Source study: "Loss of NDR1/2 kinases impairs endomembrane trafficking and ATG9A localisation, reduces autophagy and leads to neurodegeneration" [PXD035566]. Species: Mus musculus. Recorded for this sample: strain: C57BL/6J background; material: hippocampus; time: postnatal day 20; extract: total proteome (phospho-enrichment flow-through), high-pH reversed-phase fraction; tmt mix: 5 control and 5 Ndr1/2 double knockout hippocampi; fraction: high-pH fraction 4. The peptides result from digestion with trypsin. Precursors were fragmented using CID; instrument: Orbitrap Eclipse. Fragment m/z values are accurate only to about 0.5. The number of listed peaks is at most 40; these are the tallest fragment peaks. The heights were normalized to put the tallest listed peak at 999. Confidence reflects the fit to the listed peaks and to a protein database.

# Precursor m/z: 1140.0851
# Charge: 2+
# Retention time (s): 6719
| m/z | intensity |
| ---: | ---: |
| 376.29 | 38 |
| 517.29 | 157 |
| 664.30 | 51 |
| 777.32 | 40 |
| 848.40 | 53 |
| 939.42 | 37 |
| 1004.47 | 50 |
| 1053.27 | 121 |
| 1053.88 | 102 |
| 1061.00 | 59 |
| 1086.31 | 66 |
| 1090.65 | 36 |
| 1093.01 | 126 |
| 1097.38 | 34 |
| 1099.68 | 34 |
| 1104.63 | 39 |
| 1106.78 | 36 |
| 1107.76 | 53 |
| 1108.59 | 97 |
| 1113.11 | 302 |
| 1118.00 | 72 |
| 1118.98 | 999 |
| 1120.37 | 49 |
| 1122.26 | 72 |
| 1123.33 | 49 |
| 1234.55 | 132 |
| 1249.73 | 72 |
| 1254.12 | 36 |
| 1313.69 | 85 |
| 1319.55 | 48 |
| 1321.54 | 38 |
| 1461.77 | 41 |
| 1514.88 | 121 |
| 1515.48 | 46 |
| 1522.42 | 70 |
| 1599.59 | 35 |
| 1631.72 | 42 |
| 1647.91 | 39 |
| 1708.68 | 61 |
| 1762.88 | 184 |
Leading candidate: (tmt)-GAQIASTGQLYAAWN(deam)GGLDR
How sure: 0.80
Other contenders: none
Measured neutral mass: 2278.156 Da
Ion assignments:
517.29 y5
1319.55 b11
1461.77 b13
1522.42 y14
1647.91 b14
1762.88 b15